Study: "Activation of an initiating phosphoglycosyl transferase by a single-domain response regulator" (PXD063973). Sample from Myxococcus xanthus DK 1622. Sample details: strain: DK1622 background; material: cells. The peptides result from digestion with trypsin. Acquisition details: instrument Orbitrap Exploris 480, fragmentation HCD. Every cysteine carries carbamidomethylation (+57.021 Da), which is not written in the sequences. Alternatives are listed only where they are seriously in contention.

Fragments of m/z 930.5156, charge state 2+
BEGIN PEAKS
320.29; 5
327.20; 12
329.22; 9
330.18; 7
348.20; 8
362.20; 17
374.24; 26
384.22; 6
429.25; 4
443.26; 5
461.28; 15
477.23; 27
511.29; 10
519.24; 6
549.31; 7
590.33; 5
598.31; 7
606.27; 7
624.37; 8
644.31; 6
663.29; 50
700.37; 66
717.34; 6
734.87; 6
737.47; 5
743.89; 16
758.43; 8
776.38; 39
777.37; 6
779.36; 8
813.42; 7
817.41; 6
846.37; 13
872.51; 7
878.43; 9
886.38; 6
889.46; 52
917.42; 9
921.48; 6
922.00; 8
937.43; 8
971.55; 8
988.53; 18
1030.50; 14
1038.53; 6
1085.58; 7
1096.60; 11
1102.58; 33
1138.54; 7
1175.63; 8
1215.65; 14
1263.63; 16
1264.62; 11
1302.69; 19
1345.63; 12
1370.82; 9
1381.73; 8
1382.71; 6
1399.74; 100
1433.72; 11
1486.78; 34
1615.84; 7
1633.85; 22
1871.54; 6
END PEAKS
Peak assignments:
mz,ion
362.20,y4
477.23,y5 +N(deam)
606.27,y6 +E
663.29,y7 +G
776.38,y8 +L
889.46,y9 +L
988.53,y10 +V
1102.58,y11 +N
1215.65,y12 +L
1302.69,y13 +S
1399.74,y14 +P
700.37,y14²⁺
1486.78,y15 +S
743.89,y15²⁺
1633.85,y16 +F
374.24,b3 +LLF
461.28,b4 +S
971.55,b9
1381.73,y14-H2O
1382.71,y14-NH3
1615.84,y16-H2O
443.26,b4-H2O
922.00,p-NH3²⁺
327.20,internal-LNV
511.29,internal-PSLNV
624.37,internal-PSLNVL
Possible peptides:
1) LLFSPSLNVLLGEN(deam)GTGK 90%
Mods: deamidation on N14
Elemental formula: C84H138N20O27
Monoisotopic mass: 1859.0040 Da
Precursor error: +6.8 ppm
Explained intensity: 68%
Bond coverage: 13 of 17
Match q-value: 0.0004
Organism: Myxococcus xanthus
Order not fixed by the main ion series: G15-K18